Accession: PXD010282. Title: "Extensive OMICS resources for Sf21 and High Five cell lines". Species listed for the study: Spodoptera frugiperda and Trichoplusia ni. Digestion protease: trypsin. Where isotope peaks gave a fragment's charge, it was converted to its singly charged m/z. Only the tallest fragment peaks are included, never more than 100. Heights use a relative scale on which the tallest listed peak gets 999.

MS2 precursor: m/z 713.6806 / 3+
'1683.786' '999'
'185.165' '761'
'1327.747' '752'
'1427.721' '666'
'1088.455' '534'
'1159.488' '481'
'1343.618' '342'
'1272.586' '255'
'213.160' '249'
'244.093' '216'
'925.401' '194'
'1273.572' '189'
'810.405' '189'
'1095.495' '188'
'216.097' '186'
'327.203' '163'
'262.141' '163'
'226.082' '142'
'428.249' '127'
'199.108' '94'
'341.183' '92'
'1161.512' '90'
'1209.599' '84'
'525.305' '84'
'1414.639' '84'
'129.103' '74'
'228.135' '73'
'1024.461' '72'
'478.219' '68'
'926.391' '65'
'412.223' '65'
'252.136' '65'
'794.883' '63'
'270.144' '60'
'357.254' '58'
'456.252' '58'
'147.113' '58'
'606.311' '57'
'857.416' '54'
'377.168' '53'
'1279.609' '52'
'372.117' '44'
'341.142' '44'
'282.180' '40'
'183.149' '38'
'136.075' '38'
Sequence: VINEPTAAALAYGM(ox)DKTDDK
ID confidence: secure
Alternative assignments: nothing close
Modifications: oxidation on M14; Monoisotopic mass: 2138.0202 Da; Matched intensity: 72%; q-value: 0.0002; Neutral mass: 2138.020 Da; Residues the ladder does not order: V1-I2, P5-A7, G13-D15
Annotated peaks:
m/z 147.113: y1
m/z 262.141: y2
m/z 377.168: y3
m/z 478.219: y4
m/z 606.311: y5
m/z 925.401: y8
m/z 1088.455: y9
m/z 1159.488: y10
m/z 1272.586: y11
m/z 1343.618: y12
m/z 1414.639: y13
m/z 1683.786: y16
m/z 213.160: b2
m/z 327.203: b3
m/z 456.252: b4
m/z 129.103: y1-H2O
m/z 1024.461: y9-CH4SO
m/z 1095.495: y10-CH4SO
m/z 185.165: a2
m/z 428.249: a4
m/z 199.108: int. PT
m/z 216.097: int. NE-CO
m/z 226.082: int. NE-H2O
m/z 228.135: int. IN
m/z 244.093: int. NE
m/z 252.136: int. PTA-H2O
m/z 270.144: int. PTA
m/z 341.183: int. PTAA
m/z 412.223: int. PTAAA
m/z 525.305: int. PTAAAL
m/z 136.075: imm(Y)